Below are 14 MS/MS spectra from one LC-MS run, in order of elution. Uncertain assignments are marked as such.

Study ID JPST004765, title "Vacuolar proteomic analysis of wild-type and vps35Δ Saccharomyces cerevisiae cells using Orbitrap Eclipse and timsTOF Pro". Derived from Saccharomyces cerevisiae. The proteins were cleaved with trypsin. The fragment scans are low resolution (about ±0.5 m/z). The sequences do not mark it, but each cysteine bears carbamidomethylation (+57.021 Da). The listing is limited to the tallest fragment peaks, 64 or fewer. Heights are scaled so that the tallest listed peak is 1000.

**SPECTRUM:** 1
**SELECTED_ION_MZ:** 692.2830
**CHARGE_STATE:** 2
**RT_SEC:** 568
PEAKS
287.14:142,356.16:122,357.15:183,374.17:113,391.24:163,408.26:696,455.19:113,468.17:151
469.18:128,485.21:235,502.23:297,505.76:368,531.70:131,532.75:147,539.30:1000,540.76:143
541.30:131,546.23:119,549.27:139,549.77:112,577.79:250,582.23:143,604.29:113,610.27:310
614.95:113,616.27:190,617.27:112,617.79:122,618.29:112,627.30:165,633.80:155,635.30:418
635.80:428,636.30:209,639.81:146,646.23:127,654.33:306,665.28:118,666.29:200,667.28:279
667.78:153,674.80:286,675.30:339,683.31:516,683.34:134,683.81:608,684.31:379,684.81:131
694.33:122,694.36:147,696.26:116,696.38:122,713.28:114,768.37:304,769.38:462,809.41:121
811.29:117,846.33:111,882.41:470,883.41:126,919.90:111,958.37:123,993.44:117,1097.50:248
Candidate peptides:
1) NN[+0.9840]GSQNNDMNFK [good]
2) N[+0.9840]NGSQNNDMNFK [speculative]
Same sequence; the site is what is uncertain.
Modified residues: deamidation on N2 | Molecular formula: C54H82N18O23S | Precursor mass error: -0.5 ppm | Bonds covered: 9 of 11
Peak labels (best match): 287.14 is b3, 356.16 is b4-18, 357.15 is b4-17, 374.17 is b4, 391.24 is y3-17, 408.26 is y3, 485.21 is b5-17, 502.23 is b5, 505.76 is y8^2, 539.30 is y4, 549.27 is y9^2, 577.79 is y10^2, 616.27 is b6, 635.30 is y11^2, 654.33 is y5, 683.31 is prec-18^2, 713.28 is b7-17, 768.37 is y6, 882.41 is y7, 883.41 is y7 M+1, 958.37 is b9-18, 993.44 is y8-17, 1097.50 is y9

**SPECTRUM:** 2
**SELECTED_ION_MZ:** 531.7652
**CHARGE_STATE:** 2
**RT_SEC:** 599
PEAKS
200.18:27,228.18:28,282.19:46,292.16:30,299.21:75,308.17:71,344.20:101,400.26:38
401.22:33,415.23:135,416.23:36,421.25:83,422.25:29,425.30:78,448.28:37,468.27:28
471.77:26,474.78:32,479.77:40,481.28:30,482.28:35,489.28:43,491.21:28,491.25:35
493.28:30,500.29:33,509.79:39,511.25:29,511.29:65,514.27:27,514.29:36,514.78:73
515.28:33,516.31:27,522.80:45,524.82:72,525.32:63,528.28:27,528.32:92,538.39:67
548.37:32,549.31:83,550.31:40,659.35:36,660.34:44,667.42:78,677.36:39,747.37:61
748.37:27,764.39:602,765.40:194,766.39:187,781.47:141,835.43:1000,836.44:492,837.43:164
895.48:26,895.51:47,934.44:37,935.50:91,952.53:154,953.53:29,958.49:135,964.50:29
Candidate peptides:
1) NLASQQ[+0.9840]LCK [tentative]
2) NLASQ[+0.9840]QLCK [speculative]
Same sequence; the site is what is uncertain.
Peak labels (best match): 200.18 is a2, 228.18 is b2, 282.19 is b3-17, 299.21 is b3, 514.29 is b5, 549.31 is y4, 550.31 is y4 M+1, 660.34 is y5-17, 677.36 is y5, 747.37 is y6-17, 748.37 is y6-17 M+1, 764.39 is y6, 765.40 is y6 M+1, 835.43 is y7, 836.44 is y7 M+1

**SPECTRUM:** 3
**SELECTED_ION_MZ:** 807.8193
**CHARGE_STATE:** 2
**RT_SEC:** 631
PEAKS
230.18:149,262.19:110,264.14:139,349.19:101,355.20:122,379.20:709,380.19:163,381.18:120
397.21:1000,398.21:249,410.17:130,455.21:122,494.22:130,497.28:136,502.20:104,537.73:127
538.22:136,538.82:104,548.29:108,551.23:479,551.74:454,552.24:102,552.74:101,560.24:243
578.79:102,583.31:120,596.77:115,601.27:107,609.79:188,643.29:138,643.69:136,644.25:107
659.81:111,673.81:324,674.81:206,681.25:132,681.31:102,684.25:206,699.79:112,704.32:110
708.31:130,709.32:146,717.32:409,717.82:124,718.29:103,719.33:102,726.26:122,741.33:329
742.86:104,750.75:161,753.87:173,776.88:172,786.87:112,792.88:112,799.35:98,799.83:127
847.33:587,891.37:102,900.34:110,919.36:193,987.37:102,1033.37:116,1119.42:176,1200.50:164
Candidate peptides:
1) SNHDDDYANSVQSY [firm]
Modified residues: none | Molecular formula: C66H91N19O29 | Precursor mass error: +0.6 ppm | Bonds covered: 7 of 13 | Specificity: one end was not made by the enzyme
Peak labels: 379.20 is y3-18, 380.19 is y3-18 M+1, 397.21 is y3, 398.21 is y3 M+1, 551.23 is b5-18, 583.31 is y5, 673.81 is b12^2, 684.25 is b6, 717.32 is b13^2, 847.33 is b7, 900.34 is b8-18, 1119.42 is b10, 1200.50 is b11-18

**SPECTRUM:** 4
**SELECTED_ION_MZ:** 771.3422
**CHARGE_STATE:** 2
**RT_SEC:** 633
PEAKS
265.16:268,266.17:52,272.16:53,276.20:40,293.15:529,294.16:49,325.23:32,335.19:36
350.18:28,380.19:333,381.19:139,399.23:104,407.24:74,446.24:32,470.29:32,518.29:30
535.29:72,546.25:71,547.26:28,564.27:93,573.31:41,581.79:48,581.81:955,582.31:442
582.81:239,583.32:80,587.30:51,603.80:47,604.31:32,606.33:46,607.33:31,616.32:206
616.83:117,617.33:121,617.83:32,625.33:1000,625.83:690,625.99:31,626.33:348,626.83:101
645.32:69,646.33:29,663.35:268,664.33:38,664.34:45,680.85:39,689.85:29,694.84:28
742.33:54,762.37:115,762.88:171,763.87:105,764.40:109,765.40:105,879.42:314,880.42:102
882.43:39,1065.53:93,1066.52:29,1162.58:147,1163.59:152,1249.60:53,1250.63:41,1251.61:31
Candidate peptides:
1) YESPSVDTGAQMEK [firm]
Modified residues: none | Molecular formula: C64H100N16O26S | Precursor mass error: -1.1 ppm | Bonds covered: 11 of 13 | Specificity: one end was not made by the enzyme
Peak labels: 265.16 is a2, 276.20 is y2, 293.15 is b2, 380.19 is b3, 407.24 is y3, 518.29 is y4-17, 535.29 is y4, 546.25 is b5-18, 564.27 is b5, 581.81 is y11^2, 606.33 is y5, 616.32 is y12-18^2, 625.33 is y12^2, 663.35 is b6 or y6, 689.85 is y13^2, 762.37 is prec-18^2, 764.40 is y7, 879.42 is y8, 880.42 is y8 M+1, 1065.53 is y10, 1066.52 is y10 M+1, 1162.58 is y11

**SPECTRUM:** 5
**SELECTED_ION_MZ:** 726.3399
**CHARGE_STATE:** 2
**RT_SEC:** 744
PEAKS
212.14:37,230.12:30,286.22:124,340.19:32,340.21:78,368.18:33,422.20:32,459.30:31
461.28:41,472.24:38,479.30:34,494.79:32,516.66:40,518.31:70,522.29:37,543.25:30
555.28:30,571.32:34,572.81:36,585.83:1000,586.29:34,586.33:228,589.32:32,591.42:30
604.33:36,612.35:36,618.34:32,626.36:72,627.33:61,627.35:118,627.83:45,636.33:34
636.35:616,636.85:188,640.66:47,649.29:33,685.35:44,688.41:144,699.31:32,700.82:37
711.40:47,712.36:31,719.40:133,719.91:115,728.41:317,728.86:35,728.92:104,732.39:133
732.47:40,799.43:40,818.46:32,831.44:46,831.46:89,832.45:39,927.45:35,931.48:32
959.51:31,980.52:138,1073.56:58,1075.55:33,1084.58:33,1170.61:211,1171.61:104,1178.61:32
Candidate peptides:
1) NDIEYEGLGGQTR [fair]
Peak labels: 212.14 is b2-18, 230.12 is b2, 461.28 is y4, 472.24 is b4, 518.31 is y5, 618.34 is b5-17, 688.41 is y7, 799.43 is y8-18, 980.52 is y9

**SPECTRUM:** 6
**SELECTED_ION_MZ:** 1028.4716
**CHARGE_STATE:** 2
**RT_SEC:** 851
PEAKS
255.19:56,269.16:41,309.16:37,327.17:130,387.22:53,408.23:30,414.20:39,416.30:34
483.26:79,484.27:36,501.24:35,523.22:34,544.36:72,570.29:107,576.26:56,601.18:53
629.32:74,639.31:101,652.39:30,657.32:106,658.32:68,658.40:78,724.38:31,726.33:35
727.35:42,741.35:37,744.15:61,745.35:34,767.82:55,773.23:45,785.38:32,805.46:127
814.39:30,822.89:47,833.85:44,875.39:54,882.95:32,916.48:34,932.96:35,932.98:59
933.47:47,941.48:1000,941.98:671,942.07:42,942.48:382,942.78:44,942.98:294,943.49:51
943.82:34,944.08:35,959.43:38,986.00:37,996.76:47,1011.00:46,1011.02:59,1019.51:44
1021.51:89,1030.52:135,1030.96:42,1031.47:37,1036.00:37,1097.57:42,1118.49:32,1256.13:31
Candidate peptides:
1) SSPGGDGVSSQYEFNQLQR [firm]
Modified residues: none | Molecular formula: C86H130N26O33 | Precursor mass error: -0.3 ppm | Bonds covered: 8 of 18 | Specificity: one end was not made by the enzyme
Peak labels: 416.30 is y3, 483.26 is b6-18, 501.24 is b6, 544.36 is y4, 629.32 is a8, 639.31 is b8-18, 657.32 is b8, 658.40 is y5, 726.33 is b9-18, 805.46 is y6, 916.48 is y7-18, 941.48 is y17^2, 959.43 is b11, 1019.51 is prec-18^2, 1097.57 is y8

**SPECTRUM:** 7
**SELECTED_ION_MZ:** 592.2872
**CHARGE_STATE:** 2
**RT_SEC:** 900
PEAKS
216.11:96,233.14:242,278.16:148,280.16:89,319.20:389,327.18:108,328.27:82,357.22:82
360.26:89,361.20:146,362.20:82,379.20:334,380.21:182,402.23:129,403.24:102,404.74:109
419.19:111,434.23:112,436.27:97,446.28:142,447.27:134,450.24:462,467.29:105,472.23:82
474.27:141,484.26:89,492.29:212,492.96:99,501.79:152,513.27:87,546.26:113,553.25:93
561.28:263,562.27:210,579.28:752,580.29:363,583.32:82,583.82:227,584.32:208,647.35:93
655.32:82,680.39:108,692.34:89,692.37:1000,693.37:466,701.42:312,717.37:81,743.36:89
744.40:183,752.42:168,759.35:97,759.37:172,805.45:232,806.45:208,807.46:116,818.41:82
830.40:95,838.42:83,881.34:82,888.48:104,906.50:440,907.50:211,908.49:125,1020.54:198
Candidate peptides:
1) YNTLIEMN[+0.9840]GK [good]
Modified residues: deamidation on N8 | Molecular formula: C51H82N12O18S | Precursor mass error: +0.7 ppm | Bonds covered: 7 of 9
Peak labels: 278.16 is b2, 319.20 is y3, 361.20 is b3-18, 379.20 is b3, 450.24 is y4, 474.27 is b4-18, 492.29 is b4, 561.28 is y5-18, 579.28 is y5, 580.29 is y5 M+1, 583.32 is prec-18^2, 692.37 is y6, 693.37 is y6 M+1, 717.37 is b6-17, 805.45 is y7, 888.48 is y8-18, 906.50 is y8, 907.50 is y8 M+1, 1020.54 is y9

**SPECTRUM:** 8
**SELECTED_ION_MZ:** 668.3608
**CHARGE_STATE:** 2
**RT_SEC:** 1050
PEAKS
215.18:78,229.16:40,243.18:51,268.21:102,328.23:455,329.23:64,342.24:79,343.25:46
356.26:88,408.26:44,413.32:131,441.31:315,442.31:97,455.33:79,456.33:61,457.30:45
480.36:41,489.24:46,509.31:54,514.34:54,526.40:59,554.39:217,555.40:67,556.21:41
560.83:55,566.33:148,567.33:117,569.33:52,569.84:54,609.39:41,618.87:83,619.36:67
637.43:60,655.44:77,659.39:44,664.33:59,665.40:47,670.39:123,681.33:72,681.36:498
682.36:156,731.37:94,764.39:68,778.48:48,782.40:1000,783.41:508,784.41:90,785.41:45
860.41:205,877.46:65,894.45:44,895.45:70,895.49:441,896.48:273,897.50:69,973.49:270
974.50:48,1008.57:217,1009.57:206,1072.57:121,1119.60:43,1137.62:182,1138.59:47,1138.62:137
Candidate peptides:
1) VVELLTN[+0.9840]GTNFK [firm]
Modified residues: deamidation on N7 | Molecular formula: C60H98N14O20 | Precursor mass error: -0.8 ppm | Bonds covered: 9 of 11
Peak labels: 328.23 is b3, 408.26 is y3, 413.32 is a4, 441.31 is b4, 442.31 is b4 M+1, 509.31 is y4, 526.40 is a5, 554.39 is b5, 555.40 is b5 M+1, 566.33 is y5, 569.33 is y10^2, 618.87 is y11^2, 637.43 is b6-18, 655.44 is b6, 659.39 is prec-18^2, 664.33 is y6-17, 681.36 is y6, 682.36 is y6 M+1, 764.39 is y7-18, 782.40 is y7, 783.41 is y7 M+1, 877.46 is y8-18, 895.49 is y8, 896.48 is y8 M+1, 1008.57 is y9, 1119.60 is y10-18, 1137.62 is y10, 1138.59 is y10 M+1

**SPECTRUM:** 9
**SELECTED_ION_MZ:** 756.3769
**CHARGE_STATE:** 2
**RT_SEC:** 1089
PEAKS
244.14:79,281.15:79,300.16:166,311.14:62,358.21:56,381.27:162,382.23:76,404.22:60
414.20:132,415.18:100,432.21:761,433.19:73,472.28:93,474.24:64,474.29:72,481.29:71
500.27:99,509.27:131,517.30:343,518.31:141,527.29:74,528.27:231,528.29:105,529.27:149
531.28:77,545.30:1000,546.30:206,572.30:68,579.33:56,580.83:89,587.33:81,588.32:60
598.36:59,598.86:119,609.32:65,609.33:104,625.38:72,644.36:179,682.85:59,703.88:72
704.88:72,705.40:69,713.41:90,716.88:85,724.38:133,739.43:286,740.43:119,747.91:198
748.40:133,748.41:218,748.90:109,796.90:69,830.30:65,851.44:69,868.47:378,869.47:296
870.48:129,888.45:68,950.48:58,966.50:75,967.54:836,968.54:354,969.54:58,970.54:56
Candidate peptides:
1) STENIVENMLHPK [firm]
Modified residues: none | Molecular formula: C64H106N18O22S | Precursor mass error: -3.8 ppm | Bonds covered: 7 of 12 | Specificity: one end was not made by the enzyme
Peak labels: 244.14 is y2, 300.16 is b3-18, 381.27 is y3, 404.22 is a4, 414.20 is b4-18, 432.21 is b4, 433.19 is b4 M+1, 517.30 is a5, 527.29 is b5-18, 528.27 is b5-17, 545.30 is b5, 546.30 is b5 M+1, 625.38 is y5, 644.36 is b6, 739.43 is y6, 740.43 is y6 M+1, 851.44 is y7-17, 868.47 is y7, 950.48 is y8-17, 967.54 is y8, 968.54 is y8 M+1

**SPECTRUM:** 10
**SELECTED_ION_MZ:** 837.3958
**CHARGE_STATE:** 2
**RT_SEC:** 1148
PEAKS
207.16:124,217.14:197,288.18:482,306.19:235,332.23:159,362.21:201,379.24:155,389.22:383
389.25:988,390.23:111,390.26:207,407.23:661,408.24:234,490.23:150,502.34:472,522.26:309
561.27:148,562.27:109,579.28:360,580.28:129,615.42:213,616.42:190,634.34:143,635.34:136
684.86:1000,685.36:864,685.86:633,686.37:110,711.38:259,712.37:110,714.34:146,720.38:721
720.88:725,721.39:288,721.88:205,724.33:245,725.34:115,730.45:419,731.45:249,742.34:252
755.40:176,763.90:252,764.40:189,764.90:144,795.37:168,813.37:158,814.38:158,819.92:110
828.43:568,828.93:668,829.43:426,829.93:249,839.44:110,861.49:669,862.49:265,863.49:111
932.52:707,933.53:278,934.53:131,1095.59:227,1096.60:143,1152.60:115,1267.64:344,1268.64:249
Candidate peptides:
1) FSATN[+0.9840]GYAMDLIGGGAK [firm]
Modified residues: deamidation on N5 | Molecular formula: C73H112N18O25S | Precursor mass error: +0.2 ppm | Bonds covered: 13 of 16
Peak labels: 207.16 is a2, 217.14 is b2-18, 288.18 is b3-18, 306.19 is b3, 332.23 is y4, 379.24 is a4, 389.25 is y5, 390.23 is y5 M+1, 407.23 is b4, 408.24 is b4 M+1, 502.34 is y6, 522.26 is b5, 561.27 is b6-18, 579.28 is b6, 580.28 is b6 M+1, 615.42 is y7, 634.34 is y13^2, 684.86 is y14^2, 714.34 is a7, 720.38 is y15^2, 724.33 is b7-18, 730.45 is y8, 731.45 is y8 M+1, 742.34 is b7, 763.90 is y16^2, 795.37 is b8-18, 813.37 is b8, 828.43 is prec-18^2, 861.49 is y9, 862.49 is y9 M+1, 932.52 is y10, 933.53 is y10 M+1, 1095.59 is y11, 1096.60 is y11 M+1, 1152.60 is y12, 1267.64 is y13, 1268.64 is y13 M+1

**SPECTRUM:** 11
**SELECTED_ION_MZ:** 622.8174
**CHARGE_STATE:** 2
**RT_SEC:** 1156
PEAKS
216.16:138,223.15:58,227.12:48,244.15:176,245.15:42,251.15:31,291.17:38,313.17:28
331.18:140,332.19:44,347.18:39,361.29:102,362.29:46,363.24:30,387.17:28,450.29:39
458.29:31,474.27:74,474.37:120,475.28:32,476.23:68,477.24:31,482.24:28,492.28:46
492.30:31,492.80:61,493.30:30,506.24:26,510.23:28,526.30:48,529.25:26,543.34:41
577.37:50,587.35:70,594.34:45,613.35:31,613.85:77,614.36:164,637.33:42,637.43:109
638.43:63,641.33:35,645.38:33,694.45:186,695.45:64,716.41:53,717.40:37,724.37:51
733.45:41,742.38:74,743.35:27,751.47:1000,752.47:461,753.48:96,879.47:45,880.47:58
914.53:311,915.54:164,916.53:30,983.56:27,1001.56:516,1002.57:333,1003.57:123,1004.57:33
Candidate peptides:
1) GWSYGGYLTLK [firm]
Modified residues: none | Molecular formula: C60H85N13O16 | Precursor mass error: -2.8 ppm | Bonds covered: 8 of 10 | Specificity: one end was not made by the enzyme
Peak labels: 216.16 is a2, 244.15 is b2, 313.17 is b3-18, 331.18 is b3, 361.29 is y3, 474.37 is y4, 475.28 is y4 M+1, 476.23 is b4-18, 594.34 is y10^2, 637.43 is y5, 694.45 is y6, 695.45 is y6 M+1, 733.45 is y7-18, 751.47 is y7, 752.47 is y7 M+1, 914.53 is y8, 915.54 is y8 M+1, 983.56 is y9-18, 1001.56 is y9, 1002.57 is y9 M+1

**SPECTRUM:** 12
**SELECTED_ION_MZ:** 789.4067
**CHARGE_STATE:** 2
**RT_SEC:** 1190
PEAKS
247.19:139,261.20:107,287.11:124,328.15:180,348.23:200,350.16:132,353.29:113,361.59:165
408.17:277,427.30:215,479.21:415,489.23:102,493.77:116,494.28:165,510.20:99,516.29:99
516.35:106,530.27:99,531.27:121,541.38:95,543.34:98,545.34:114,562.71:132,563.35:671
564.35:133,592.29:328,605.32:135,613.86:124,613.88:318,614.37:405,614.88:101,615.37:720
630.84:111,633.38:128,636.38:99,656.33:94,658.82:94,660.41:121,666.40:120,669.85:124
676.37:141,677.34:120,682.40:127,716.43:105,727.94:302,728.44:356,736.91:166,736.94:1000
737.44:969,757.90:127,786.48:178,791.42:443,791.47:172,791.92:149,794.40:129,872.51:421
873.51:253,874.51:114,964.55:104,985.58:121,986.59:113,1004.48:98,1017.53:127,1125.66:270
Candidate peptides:
1) MEM[+15.9949]ALLSGIPEEIK with an M+1 precursor [fair]
2) M[+15.9949]EMALLSGIPEEIK with an M+1 precursor [speculative]
Same sequence; the site is what is uncertain.
Peak labels (best match): 261.20 is b2, 408.17 is b3, 479.21 is b4, 592.29 is b5, 615.37 is y5, 728.44 is y6, 872.51 is y8, 873.51 is y8 M+1, 985.58 is y9

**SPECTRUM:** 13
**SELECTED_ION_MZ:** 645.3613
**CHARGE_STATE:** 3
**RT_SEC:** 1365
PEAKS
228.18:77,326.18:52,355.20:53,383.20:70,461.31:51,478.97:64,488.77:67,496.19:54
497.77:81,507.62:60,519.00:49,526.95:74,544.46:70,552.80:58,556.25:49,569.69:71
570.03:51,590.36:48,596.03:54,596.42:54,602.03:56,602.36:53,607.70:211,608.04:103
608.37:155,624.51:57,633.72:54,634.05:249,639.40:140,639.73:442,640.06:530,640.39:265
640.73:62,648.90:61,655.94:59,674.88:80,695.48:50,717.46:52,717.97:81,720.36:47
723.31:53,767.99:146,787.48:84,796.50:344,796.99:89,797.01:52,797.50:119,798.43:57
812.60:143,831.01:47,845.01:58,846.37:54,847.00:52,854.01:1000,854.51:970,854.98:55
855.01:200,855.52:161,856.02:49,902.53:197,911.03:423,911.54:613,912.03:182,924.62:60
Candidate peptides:
1) LNN[+0.9840]GTNEHIQLLNLLVK [firm]
Modified residues: deamidation on N3 | Molecular formula: C85H144N24O27 | Precursor mass error: -0.6 ppm | Bonds covered: 9 of 16
Peak labels: 326.18 is b3-17, 383.20 is b4-17, 497.77 is b9^2, 596.03 is y10^2, 607.70 is y16^3, 639.73 is prec-18^3, 674.88 is b12^2, 717.46 is y12^2, 767.99 is y13^2, 787.48 is y14-18^2, 796.50 is y14^2, 812.60 is y7, 854.01 is y15^2, 911.03 is y16^2

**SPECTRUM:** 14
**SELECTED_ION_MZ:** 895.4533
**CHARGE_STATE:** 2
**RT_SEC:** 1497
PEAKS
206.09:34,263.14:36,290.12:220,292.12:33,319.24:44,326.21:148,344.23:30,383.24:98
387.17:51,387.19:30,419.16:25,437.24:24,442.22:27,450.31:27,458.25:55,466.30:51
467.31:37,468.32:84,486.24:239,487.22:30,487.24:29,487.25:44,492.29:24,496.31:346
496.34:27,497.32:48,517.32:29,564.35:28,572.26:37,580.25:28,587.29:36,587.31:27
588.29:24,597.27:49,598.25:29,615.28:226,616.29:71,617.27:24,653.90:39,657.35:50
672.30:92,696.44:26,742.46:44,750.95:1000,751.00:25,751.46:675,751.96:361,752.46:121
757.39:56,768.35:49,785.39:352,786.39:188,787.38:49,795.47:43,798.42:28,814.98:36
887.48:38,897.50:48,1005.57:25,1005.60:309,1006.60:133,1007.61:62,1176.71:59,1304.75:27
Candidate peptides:
1) CQ[+0.9840]PVEGLPLDTLFTAK [firm]
Modified residues: deamidation on Q2 | Molecular formula: C80H128N18O26S | Precursor mass error: -2.6 ppm | Bonds covered: 9 of 15
Peak labels: 290.12 is b2, 319.24 is y3, 387.17 is b3, 458.25 is a4, 466.30 is y4, 468.32 is b4-18, 486.24 is b4, 487.22 is b4 M+1, 587.29 is a5, 597.27 is b5-18, 615.28 is b5, 616.29 is b5 M+1, 672.30 is b6, 750.95 is y14^2, 757.39 is a7, 768.35 is b7-17, 785.39 is b7, 786.39 is b7 M+1, 795.47 is y7, 1005.60 is y9, 1006.60 is y9 M+1, 1304.75 is y12